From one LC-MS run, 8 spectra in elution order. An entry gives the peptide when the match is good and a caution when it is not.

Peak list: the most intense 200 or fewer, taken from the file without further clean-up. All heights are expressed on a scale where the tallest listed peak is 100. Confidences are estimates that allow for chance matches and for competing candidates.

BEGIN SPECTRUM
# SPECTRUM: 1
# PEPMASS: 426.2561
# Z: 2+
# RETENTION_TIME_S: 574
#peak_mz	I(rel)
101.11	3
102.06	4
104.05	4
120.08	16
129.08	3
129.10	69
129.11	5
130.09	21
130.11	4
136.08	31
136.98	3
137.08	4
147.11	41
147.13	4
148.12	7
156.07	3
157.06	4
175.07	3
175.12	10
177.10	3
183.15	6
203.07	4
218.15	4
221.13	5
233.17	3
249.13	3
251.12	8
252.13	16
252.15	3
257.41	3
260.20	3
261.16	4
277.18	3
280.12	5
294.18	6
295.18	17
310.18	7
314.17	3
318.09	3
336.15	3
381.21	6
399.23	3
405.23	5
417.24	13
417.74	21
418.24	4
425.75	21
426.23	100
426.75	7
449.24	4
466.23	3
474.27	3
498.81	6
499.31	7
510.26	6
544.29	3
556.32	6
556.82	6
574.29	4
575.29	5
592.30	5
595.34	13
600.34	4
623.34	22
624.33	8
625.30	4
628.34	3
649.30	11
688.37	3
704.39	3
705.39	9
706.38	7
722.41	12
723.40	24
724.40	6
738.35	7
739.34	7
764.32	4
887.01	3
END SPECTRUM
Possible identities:
1. KQTYALK	0.50
2. anything else	0.50
Measured neutral mass: 850.498 Da
Peak assignments:
- a1, 101.11
- y1-H2O, 129.10
- y1-NH3, 130.09
- y1-H2O isotope, 130.11
- Y immonium, 136.08
- Y immonium isotope, 137.08
- y1, 147.11
- y1 isotope, 148.12
- y2, 260.20
- internal TYA, 336.15
- precursor-H2O 2+, 417.24
- precursor-NH3 2+, 417.74
- precursor-NH3 2+ isotope, 418.24
- internal TYAL, 449.24
- b5-H2O, 574.29
- b5-NH3, 575.29
- b5, 592.30
- y5, 595.34
- b6-NH3, 688.37
- b6, 705.39
- y6-NH3, 706.38
- y6, 723.40
- y6 isotope, 724.40

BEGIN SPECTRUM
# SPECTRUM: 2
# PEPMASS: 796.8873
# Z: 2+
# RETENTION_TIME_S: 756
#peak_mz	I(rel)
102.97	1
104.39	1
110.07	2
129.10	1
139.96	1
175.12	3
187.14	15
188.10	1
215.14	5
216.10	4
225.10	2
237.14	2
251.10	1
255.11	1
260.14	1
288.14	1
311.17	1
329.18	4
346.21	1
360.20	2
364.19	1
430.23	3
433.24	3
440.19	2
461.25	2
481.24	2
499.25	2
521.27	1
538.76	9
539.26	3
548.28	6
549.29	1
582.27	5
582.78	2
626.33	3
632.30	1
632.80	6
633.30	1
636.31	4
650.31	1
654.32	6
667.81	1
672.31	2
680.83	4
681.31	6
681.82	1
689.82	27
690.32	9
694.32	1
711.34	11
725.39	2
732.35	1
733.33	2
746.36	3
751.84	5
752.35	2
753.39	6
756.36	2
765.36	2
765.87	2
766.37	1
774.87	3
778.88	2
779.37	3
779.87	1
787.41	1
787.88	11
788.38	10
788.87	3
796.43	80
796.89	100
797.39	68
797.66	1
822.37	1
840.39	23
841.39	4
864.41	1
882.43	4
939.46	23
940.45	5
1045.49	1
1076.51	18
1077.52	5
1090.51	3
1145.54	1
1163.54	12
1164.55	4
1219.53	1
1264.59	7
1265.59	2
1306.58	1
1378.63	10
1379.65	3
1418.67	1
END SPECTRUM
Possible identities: unidentified
Measured neutral mass: 1591.760 Da

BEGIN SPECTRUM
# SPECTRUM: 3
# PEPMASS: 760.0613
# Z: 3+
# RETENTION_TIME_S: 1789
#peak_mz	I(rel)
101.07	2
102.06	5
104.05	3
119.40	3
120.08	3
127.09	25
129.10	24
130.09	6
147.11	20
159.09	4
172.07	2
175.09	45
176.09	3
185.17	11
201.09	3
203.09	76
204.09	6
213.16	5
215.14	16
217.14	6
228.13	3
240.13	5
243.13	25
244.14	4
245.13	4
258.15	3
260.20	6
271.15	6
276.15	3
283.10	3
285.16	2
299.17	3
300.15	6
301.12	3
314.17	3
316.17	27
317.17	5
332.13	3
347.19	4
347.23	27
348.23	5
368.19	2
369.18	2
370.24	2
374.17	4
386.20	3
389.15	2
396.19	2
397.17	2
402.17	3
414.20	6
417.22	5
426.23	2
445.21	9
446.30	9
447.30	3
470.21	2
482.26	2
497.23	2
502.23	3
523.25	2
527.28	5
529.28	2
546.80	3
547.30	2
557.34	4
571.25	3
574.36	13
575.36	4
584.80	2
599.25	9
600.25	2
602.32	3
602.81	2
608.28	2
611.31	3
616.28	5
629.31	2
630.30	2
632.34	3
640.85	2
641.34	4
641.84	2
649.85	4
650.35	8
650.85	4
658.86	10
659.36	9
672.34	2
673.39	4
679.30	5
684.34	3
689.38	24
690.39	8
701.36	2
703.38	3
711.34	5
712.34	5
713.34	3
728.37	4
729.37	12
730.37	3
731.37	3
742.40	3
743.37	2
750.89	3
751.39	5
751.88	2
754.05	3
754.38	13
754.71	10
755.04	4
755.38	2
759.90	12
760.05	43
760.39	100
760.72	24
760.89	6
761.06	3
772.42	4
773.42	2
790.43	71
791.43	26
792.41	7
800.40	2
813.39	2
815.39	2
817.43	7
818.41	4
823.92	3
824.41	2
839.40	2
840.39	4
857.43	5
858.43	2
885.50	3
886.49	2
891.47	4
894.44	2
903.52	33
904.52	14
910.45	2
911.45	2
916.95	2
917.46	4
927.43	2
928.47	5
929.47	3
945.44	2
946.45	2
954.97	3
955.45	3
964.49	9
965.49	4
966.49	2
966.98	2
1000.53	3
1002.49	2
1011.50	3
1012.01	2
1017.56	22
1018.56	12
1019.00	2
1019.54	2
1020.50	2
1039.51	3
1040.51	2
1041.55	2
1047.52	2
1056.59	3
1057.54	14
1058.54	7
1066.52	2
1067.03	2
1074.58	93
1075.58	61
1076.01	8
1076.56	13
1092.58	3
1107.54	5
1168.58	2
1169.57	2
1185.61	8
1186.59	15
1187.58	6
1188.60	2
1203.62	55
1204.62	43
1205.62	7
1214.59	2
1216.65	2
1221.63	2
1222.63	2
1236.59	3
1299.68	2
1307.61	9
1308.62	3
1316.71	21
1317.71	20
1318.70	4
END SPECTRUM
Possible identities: unassigned
Measured neutral mass: 2277.162 Da
Seems to contain ions of: AMLEGNLTDQVSLK/2 at m/z 759.90, with y1 147.11, b2 203.09, y2 260.20, b3 316.17, b4 445.21, b5 502.23, y5 574.36, b6 616.28, y6 689.38, y7 790.43, y8 903.52, b9 945.44, y9 1017.56, y10 1074.58, y11 1203.62, y12 1316.71

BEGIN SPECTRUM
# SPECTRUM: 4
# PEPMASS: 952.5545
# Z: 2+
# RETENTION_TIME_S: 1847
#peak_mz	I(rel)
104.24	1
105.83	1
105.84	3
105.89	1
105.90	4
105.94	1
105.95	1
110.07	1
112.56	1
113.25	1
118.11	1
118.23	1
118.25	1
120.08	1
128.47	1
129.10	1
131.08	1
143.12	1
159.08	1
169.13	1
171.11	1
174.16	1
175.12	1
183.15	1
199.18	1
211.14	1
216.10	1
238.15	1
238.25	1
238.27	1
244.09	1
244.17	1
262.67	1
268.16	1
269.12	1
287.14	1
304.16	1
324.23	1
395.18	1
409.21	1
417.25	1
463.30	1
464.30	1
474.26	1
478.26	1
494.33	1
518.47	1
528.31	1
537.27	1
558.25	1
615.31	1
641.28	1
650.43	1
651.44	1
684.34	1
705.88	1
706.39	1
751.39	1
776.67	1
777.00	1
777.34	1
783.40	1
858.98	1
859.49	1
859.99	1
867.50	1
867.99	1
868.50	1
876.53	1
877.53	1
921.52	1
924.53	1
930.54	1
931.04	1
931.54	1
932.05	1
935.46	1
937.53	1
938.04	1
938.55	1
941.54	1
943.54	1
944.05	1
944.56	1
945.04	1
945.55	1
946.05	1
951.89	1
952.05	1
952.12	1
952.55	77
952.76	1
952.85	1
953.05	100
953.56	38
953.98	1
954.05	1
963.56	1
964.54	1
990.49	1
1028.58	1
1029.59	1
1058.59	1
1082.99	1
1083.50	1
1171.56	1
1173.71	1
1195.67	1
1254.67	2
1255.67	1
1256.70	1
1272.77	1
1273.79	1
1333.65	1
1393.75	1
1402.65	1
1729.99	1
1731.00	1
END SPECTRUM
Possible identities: no confident match
Measured neutral mass: 1903.094 Da

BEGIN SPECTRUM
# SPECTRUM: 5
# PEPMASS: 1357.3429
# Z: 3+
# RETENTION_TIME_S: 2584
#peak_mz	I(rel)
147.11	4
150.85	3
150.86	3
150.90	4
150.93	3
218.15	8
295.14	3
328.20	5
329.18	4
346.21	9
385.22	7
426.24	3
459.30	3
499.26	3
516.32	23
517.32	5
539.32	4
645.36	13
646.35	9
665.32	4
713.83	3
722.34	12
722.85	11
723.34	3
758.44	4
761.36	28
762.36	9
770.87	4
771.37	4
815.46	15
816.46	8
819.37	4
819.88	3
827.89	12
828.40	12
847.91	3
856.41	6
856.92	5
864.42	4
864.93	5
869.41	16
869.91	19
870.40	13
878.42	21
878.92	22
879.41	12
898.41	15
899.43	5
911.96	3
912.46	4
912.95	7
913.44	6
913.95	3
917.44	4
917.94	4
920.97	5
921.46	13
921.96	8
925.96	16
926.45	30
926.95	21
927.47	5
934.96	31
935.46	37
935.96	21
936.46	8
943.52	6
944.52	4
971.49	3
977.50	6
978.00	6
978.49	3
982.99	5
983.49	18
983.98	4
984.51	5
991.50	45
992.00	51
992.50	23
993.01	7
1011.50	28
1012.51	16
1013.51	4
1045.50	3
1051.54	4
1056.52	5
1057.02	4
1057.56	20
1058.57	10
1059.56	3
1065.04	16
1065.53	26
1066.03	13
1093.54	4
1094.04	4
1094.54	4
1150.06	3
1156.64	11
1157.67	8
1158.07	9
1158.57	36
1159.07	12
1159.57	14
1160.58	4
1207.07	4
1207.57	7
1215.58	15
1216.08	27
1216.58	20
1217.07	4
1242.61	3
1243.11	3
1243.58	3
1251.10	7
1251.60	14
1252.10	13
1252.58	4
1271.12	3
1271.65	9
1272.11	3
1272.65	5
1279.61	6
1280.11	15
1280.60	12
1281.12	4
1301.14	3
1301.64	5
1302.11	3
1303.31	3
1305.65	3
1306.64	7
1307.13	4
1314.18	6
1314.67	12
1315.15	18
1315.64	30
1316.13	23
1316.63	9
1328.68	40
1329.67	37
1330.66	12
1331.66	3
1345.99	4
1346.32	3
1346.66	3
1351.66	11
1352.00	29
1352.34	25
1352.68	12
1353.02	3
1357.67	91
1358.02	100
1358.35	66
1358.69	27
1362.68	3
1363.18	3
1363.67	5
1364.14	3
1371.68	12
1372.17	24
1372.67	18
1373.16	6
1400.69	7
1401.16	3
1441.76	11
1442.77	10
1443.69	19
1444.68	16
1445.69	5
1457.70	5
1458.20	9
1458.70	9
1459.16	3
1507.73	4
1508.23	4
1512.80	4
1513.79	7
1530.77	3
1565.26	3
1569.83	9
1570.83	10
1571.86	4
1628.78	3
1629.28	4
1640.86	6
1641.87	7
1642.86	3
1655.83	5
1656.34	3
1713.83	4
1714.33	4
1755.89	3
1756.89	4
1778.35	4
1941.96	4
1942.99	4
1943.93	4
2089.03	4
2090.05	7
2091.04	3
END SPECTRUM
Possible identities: no confident match
Measured neutral mass: 4069.007 Da

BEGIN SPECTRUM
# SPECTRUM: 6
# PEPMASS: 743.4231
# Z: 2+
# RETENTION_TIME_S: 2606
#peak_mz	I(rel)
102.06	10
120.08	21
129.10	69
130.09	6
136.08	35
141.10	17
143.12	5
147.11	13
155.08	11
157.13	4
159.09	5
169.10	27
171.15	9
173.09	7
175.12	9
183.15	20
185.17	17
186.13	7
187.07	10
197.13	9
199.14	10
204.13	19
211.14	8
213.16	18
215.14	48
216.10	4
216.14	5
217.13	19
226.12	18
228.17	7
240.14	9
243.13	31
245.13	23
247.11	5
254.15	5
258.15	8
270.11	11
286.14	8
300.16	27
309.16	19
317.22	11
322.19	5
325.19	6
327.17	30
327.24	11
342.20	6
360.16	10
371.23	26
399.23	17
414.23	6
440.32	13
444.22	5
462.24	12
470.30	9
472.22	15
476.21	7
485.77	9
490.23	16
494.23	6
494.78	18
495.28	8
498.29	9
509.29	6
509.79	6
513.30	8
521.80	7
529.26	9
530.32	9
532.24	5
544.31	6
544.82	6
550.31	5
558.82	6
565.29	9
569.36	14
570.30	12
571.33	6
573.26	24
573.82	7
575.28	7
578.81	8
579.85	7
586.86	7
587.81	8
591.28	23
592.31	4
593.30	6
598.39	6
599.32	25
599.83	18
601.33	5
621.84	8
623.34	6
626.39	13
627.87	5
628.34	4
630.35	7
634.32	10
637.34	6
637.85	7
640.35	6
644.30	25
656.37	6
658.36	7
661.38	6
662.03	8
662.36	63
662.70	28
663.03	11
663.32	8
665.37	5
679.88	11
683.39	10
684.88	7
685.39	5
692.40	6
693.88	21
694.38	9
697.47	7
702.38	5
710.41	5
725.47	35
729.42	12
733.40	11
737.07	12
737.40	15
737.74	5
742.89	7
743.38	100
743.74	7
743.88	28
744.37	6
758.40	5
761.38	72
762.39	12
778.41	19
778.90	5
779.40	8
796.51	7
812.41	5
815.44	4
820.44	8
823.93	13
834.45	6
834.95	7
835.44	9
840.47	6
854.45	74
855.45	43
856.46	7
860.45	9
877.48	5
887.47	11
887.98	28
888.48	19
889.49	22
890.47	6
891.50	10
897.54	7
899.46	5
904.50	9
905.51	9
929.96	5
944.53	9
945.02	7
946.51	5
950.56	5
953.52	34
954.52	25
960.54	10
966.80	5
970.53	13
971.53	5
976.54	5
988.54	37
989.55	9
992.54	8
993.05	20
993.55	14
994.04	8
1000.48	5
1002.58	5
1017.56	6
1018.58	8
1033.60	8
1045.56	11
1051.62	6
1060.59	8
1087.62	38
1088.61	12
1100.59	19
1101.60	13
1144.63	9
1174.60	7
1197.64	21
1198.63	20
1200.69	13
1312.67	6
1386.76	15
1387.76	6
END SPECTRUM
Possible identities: no peptide assigned
Measured neutral mass: 1484.832 Da

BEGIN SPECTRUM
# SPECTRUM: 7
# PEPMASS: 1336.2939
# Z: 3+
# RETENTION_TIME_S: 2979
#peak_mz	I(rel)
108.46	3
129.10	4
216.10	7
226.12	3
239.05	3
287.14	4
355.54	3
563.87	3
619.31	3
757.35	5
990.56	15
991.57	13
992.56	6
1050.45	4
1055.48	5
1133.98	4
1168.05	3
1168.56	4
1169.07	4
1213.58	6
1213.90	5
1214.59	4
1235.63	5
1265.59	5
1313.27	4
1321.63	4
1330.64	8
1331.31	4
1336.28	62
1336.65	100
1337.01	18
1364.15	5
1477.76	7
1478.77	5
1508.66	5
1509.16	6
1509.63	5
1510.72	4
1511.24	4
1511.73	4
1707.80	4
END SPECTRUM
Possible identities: not identified
Measured neutral mass: 4005.860 Da

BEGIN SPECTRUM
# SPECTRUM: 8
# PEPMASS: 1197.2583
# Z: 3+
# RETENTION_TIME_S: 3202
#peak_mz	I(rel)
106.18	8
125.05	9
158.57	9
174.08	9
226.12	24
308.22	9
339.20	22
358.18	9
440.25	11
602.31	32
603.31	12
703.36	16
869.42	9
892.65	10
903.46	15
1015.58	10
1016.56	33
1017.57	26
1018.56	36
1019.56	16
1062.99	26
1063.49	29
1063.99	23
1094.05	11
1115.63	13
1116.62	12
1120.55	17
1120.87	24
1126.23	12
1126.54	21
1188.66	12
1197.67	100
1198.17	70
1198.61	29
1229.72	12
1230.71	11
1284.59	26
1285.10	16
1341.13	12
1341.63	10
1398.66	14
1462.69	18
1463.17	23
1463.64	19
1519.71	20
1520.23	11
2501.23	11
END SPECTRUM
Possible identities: unknown
Measured neutral mass: 3588.753 Da

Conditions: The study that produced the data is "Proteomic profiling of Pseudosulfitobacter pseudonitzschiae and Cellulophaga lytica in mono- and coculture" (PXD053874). The study's record names Cellulophaga lytica and Pseudosulfitobacter pseudonitzschiae. The study examines how coculture on agar affects the proteomes of the marine bacteria Pseudosulfitobacter pseudonitzschiae SW and Cellulophaga lytica PlyA2, which interact through microbial hitchhiking. Monocultures of each strain and cocultures were grown on rich marine agar, with four biological replicate plates per condition, and analysed by label-free shotgun proteomics. Sample details: material: cells from agar colonies; medium: RMAR agar (1.2% agar). Peptides were produced with trypsin as the protease. The instrument was Orbitrap Exploris 480, and the fragmentation method was HCD.